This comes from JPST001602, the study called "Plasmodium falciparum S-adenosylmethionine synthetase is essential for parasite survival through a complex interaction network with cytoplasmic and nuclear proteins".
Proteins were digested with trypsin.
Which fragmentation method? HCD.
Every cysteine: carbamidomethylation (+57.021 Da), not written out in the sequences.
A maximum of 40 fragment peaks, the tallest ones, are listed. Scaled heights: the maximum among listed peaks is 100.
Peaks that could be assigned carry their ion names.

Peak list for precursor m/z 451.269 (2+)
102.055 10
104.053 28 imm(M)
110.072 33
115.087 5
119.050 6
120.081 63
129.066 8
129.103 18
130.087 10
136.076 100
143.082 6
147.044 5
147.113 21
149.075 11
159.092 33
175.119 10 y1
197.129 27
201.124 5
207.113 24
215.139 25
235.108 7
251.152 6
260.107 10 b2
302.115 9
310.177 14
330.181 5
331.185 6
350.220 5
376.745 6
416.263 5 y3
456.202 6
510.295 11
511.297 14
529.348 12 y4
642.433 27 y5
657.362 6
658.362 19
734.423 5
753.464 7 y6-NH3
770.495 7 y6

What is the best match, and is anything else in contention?
MQILQLR, probability 0.99

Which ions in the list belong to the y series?
y1, y3, y4, y5 and y6.

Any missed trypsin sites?
No missed cleavages.